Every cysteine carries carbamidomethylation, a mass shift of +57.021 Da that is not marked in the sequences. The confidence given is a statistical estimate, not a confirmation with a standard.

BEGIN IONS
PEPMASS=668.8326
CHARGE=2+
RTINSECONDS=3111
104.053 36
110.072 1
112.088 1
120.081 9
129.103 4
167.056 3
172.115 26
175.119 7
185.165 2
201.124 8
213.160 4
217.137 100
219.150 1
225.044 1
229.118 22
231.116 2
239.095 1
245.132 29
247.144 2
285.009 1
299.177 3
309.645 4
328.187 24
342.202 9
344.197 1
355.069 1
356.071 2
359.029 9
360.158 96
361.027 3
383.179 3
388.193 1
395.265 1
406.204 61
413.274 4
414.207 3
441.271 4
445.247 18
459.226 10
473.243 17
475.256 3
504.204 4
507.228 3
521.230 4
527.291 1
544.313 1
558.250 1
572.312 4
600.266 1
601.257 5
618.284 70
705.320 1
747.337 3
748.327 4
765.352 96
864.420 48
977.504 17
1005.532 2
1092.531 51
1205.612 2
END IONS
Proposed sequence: MIDLVFPDGSSR [very high, 99%]
Modifications: none | Molecular formula: C58H93N15O19S | Calculated monoisotopic mass: 1335.6493 Da | Error: +1.0 ppm | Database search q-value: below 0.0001 | Protein match: Threonine--tRNA ligase (thrS, B8GZS7) | Position in protein: 1-12 | Precursor neutral mass: 1335.651 Da | Residues whose order the peaks leave open: G9-S11
Assigned peaks: y1 = 175.119 | y4 = 406.204 | y5 = 521.230 | y6 = 618.284 | y6^2+ = 309.645 | y7 = 765.352 | y7^2+ = 383.179 | y8 = 864.420 | y9 = 977.504 | y10 = 1092.531 | y11 = 1205.612 | b2 = 245.132 | b3 = 360.158 | b4 = 473.243 | b5 = 572.312 | y4-H2O = 388.193 | y5-NH3 = 504.204 | y6-NH3 = 601.257 | y7-H2O = 747.337 | y7-NH3 = 748.327 | a2 = 217.137 | a4 = 445.247 | a5 = 544.313 | int(LV-CO) = 185.165 | int(ID-CO) = 201.124 | int(LV) = 213.160 | int(VF-CO) = 219.150 | int(ID) = 229.118 | int(VF) = 247.144 | int(DLV) = 328.187 | int(IDL) = 342.202 | int(VFP) = 344.197 | int(IDLV) = 441.271 | int(VFPD) = 459.226 | int(DLVF) = 475.256 | imm. M = 104.053 | imm. R-NH3 = 112.088 | imm. F = 120.081

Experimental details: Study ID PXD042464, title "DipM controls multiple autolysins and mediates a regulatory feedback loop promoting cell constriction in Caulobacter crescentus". Sample origin: Caulobacter vibrioides. Recorded for this sample: strain: NA1000 derivative; material: cells; extract: anti-FLAG co-immunoprecipitation after formaldehyde crosslinking. The proteins were cleaved with trypsin. The instrument was Q Exactive Plus, and the fragmentation method was HCD.